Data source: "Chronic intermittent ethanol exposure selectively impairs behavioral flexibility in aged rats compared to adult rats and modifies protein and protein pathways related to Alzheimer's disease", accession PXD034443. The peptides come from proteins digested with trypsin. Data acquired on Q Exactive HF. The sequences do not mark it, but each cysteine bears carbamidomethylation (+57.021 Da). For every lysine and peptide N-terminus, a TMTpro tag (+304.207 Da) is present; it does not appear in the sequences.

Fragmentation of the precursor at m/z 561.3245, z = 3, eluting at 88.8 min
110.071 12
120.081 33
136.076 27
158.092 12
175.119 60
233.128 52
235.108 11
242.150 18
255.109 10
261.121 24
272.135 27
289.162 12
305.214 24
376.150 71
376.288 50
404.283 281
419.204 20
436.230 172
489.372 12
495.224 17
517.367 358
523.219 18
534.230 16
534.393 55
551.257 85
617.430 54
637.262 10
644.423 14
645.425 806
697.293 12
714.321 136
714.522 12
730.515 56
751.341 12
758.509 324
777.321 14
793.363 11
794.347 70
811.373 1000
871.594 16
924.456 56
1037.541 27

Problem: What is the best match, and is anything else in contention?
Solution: VIQIIPYDFNR
Match probability: 99%

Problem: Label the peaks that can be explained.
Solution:
F immonium 120.081
Y immonium 136.076
y1-NH3 158.092
y1 175.119
IQ internal 242.150
y2-NH3 272.135
y2 289.162
intact tag 305.214
PYD internal 376.150
a1 376.288
b1 404.283
y3-NH3 419.204
y3 436.230
a2 489.372
b2 517.367
PYDF internal 523.219
y4-NH3 534.230
y4 551.257
a3 617.430
PYDFN internal 637.262
b3 645.425
y5-NH3 697.293
y5 714.321
a4 730.515
b4 758.509
y6-H2O 793.363
y6-NH3 794.347
y6 811.373
b5 871.594
y7 924.456
y8 1037.541